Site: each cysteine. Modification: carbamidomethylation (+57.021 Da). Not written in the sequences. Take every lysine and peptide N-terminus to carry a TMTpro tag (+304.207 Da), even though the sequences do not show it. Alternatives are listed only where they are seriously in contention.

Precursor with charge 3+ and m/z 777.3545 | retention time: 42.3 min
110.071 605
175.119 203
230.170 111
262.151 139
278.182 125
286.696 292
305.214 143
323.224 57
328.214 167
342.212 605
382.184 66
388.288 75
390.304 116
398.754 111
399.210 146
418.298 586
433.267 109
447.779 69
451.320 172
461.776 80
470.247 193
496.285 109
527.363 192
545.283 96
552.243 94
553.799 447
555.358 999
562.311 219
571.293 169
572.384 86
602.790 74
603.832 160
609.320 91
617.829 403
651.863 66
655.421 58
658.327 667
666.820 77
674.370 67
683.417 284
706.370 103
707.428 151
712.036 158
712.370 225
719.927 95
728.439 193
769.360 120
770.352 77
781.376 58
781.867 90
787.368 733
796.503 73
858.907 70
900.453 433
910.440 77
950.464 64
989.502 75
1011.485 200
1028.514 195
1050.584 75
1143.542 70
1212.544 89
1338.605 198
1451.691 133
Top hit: LHQLS(+79.97)GS(+79.97)DQLESTAHSR (99%)
Monoisotopic mass: 2329.0426 Da | Precursor mass error: -0.4 ppm | Explained intensity: 62% | Cleavages seen: 14 of 16 | Protein: C-Jun-amino-terminal kinase-interacting protein 4 (SPAG9, O60271) | Position in protein: 179-195 | Observed mass: 2329.042 Da | Stretches of unproven order: S5-S7
Assignments:
mz,ion
555.358,b2
787.368,y7
658.327,y6
110.071,Imm-H
342.212,b3^2+
418.298,b1
900.453,y8
683.417,b3
175.119,y1
1011.485,y9-NH3
1028.514,y9
470.247,y4
527.363,a2
571.293,y5
399.210,y3
305.214,cleaved tag
262.151,y2
278.182,b2^2+
769.360,y7-H2O
390.304,a1
398.754,b4^2+
433.267,b5-H3PO4^2+
461.776,b6-H3PO4^2+
666.820,b9-H3PO4^2+
602.790,b8-H3PO4^2+
796.503,b4
1143.542,y10
382.184,y3-NH3
655.421,a3

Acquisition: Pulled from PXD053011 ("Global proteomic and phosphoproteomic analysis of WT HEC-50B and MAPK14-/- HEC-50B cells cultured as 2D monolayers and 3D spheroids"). The sample was sourced from Homo sapiens. The study asks how 3D spheroid culture, which mimics malignant peritoneal effusion, changes the proteome and phosphoproteome of high grade endometrial carcinoma cells, and whether the kinase MAPK14 (p38a) is needed for these changes. Wild type and MAPK14 knockout HEC-50B cells were grown as 2D monolayers or 3D spheroids for 12 days in biological triplicate, then TMTpro 16plex labelled and pooled. These runs are the phosphopeptide-enriched fractions of the pooled plex. CSK lysis, reduction/alkylation, LysC/trypsin digestion, TMTpro 16plex labelling, pooling, high pH reversed-phase fractionation, Fe-NTA phosphopeptide enrichment; nanoLC on Aurora C18, 100 min gradient, Orbitrap Exploris 480 turboTMTpro, HCD. Sample details: strain: HEC-50B; material: cells; time: 12 days culture; extract: phosphopeptides (Fe-NTA enrichment); mixed conditions: wild type and MAPK14 knockout, 2D monolayer and 3D spheroid; fraction: 4. For digestion, trypsin was used. MS2 spectra: HCD, acquired on Orbitrap Exploris 480.